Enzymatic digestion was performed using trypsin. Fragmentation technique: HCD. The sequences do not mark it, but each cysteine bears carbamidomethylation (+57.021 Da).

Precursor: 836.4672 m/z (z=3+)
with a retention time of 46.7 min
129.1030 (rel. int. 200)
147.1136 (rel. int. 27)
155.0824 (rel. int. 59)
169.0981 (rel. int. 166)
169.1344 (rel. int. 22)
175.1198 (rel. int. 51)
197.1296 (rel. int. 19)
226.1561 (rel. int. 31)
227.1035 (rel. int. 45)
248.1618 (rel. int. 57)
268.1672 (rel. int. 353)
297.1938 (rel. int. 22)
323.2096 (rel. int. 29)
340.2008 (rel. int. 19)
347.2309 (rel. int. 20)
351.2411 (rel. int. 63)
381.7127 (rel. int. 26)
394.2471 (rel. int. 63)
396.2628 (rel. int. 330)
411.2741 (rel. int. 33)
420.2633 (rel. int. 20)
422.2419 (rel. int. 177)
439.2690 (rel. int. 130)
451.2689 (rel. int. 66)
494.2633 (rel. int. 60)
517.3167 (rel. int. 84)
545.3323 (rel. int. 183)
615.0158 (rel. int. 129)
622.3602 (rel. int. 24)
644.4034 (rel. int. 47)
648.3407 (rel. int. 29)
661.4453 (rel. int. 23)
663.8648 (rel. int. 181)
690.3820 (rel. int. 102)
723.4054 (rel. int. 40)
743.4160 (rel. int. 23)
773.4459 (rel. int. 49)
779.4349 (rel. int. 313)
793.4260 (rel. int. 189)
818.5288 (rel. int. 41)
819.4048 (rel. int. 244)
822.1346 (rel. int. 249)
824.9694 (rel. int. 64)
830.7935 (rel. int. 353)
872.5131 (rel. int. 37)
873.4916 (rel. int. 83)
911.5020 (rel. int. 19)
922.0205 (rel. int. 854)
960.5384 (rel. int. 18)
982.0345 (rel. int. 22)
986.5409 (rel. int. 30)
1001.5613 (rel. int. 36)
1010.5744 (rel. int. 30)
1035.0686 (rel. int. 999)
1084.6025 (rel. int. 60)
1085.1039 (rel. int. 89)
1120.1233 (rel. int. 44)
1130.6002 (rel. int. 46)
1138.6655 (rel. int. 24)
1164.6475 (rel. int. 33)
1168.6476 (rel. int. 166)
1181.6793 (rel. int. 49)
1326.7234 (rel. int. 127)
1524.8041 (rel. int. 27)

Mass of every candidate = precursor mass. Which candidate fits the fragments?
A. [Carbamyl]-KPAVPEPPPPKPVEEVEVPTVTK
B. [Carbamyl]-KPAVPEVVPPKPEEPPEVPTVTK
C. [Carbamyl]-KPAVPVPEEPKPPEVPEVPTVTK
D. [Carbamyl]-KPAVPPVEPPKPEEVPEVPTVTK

A

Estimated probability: 0.98
Marked peaks:
y1-H2O 129.1030
y1 147.1136
internal PA 169.0981
internal VP-CO 169.1344
internal VP 197.1296
internal PK 226.1561
internal PE 227.1035
y2 248.1618
internal PAV 268.1672
internal PPK 323.2096
b3 340.2008
y3 347.2309
b7(2+) 381.7127
a4 411.2741
internal PPPK 420.2633
b4-NH3 422.2419
b4 439.2690
internal PAVPE 494.2633
internal PPPPK 517.3167
y5 545.3323
y6 644.4034
b6-NH3 648.3407
y12(2+) 663.8648
y20(3+) 723.4054
y7 773.4459
y22(3+) 779.4349
y15(2+) 824.9694
precursor-NH3(3+) 830.7935
y8 872.5131
y16(2+) 873.4916
y17(2+) 922.0205
b18(2+) 982.0345
y18(2+) 986.5409
y9 1001.5613
y19(2+) 1035.0686
y20(2+) 1084.6025
y20(2+) isotope 1085.1039
y21(2+) 1120.1233
y10 1130.6002
b11-NH3 1164.6475
y22(2+) 1168.6476
b11 1181.6793
y12 1326.7234